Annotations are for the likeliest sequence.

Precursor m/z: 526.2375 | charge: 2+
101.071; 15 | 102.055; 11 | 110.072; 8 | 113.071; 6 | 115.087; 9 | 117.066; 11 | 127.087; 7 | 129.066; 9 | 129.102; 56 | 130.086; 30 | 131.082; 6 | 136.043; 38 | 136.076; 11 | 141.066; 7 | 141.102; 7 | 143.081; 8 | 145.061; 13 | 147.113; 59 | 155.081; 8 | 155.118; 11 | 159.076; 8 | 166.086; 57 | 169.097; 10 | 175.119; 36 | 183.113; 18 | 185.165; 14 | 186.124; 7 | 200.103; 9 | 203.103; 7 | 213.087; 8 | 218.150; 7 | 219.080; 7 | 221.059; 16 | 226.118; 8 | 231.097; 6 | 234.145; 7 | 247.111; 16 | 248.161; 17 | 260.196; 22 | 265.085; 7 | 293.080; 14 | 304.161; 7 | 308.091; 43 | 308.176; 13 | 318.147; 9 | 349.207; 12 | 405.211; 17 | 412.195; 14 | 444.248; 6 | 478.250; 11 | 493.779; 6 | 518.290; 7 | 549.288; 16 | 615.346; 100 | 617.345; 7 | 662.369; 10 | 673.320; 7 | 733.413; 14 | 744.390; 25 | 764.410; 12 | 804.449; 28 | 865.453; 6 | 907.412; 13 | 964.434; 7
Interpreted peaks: y1 (175.119), y2 (304.161), y3 (405.211), y4 (518.290), y5 (615.346), y5^2 (308.176), y6 (744.390), y7 (907.412), y8 (964.434), b2 (145.061), b3 (308.091), a2 (117.066), Imm-E (102.055)
Putative peptide: SGM[Dioxidation]EPLTER
Confidence: probable, 90%
Competing matches: none
Mods: dioxidation on M3
Backbone bonds with an ion: 8 of 8
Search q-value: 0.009
Residues whose order the peaks leave open: none

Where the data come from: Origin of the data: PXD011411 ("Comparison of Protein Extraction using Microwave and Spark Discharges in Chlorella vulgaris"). Sample source (organism): Chlorella vulgaris. The sample: material: whole cells; treatment: spark discharge; extract: pellet; time: directly processed. Enzymatic digestion was performed using trypsin. Instrument: Q Exactive, HCD.